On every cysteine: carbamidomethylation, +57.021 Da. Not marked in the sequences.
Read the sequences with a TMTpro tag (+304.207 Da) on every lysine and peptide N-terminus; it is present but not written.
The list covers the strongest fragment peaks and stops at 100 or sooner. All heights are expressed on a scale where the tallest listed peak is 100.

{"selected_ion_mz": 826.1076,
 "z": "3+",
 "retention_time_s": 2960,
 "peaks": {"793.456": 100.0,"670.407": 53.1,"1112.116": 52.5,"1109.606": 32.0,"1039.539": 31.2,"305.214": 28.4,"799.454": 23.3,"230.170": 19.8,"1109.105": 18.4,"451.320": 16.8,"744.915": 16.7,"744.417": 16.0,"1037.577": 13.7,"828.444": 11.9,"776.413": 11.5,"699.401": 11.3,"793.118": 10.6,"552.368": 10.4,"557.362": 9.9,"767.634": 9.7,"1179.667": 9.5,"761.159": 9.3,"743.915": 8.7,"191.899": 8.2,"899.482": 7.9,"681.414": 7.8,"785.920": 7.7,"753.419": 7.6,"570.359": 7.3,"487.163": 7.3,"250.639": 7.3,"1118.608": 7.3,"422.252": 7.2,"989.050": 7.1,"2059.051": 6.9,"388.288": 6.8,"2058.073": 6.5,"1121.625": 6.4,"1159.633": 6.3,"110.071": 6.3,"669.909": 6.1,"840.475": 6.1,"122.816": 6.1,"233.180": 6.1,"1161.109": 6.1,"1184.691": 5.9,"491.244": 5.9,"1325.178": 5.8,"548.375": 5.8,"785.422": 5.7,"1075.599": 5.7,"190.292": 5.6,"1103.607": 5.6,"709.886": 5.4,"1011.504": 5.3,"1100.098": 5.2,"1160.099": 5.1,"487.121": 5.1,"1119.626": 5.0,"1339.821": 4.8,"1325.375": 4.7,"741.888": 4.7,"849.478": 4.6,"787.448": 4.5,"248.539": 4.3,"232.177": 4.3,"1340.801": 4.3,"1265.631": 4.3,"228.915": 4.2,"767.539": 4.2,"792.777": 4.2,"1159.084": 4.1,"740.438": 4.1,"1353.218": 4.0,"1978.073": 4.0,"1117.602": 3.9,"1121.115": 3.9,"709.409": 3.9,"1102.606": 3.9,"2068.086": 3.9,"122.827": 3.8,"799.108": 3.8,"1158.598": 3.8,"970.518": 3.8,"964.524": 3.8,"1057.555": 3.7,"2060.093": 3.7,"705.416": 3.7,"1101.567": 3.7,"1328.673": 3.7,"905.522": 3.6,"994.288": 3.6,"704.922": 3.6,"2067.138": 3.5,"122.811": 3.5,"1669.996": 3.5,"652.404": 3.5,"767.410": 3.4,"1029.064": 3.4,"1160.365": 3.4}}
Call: PPAEEAAS[Phospho]PEKETK
P(correct): 99%
Runners-up: -
Chemical formula: C87[13C]21H178N19[15N]6O37P
Calculated mass: 2475.3080 Da
Error: -2.8 ppm
Share of listed intensity explained: 37%
Backbone bonds with an ion: 10 of 13
Protein match: Neurofilament heavy polypeptide (Nefh, P19246)
Species: Mus musculus
Neutral mass: 2475.301 Da
Termini: one end was not made by the enzyme
Order taken from the database: P1-A3, P9-E10
Labelled peaks: intact tag (305.214); y(1) (451.320); y(2) (552.368); y(4)++ (557.362); b(3) (570.359); y(6)++ (670.407); y(3) (681.414); b(4) (699.401); y(7)-H3PO4++ (704.922); y(8)-H3PO4++ (740.438); parent-H3PO4+++ (793.456); b(5) (828.444); y(10)-H3PO4++ (840.475); b(11)-H3PO4++ (849.478); b(6) (899.482); b(13)-H3PO4++ (964.524); b(7) (970.518); y(13)-H3PO4++ (989.050); b(8)-H3PO4 (1039.539); b(10)-H3PO4 (1265.631); y(6) (1339.821)

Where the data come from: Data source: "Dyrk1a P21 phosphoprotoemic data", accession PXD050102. Sample origin: Mus musculus. The sample: material: whole brain; time: postnatal day 21; extract: phosphopeptide immunoaffinity enrichment. The peptides come from proteins digested with trypsin. Acquisition: HCD on Orbitrap Fusion.